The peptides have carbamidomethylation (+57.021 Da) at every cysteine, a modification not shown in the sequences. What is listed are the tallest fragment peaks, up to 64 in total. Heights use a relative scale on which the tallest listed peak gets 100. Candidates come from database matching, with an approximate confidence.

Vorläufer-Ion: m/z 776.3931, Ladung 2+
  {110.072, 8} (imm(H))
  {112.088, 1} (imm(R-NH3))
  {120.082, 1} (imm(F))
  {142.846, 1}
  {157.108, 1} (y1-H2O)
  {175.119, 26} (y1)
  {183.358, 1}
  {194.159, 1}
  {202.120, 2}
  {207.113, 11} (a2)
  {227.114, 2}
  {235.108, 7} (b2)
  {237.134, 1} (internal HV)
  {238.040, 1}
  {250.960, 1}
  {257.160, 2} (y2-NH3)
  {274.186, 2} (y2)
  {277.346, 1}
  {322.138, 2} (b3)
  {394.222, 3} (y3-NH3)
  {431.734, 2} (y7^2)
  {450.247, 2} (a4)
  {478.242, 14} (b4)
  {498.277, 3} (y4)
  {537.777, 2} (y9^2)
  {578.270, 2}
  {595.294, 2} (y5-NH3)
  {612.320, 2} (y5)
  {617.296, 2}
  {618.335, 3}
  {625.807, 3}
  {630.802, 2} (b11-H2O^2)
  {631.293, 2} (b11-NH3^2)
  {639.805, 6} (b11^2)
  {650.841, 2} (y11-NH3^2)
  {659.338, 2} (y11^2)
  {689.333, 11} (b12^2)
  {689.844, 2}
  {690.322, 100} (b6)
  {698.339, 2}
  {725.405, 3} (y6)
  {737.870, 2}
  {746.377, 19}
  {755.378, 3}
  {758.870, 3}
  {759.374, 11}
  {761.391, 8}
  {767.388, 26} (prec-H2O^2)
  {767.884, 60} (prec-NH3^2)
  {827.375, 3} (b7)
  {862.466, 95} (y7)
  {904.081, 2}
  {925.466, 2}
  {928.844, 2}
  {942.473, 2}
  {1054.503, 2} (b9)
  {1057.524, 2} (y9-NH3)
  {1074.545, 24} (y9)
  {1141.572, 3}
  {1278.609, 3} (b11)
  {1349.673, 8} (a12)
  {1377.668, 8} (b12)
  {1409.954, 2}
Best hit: SFSRPDHLNSHVR
Conf.: high, 99%
Other candidates: none found
Bonds covered: 9 of 12 | Protein match: Myc-associated zinc finger protein (MAZ, P56270) | Protein's organism: Homo sapiens | Neutral mass: 1550.772 Da

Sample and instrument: The biological material was derived from Homo sapiens. The sample: treatment: SP1 motif DNA; method: label-free. For digestion, trypsin was used. Fragmentation type: HCD.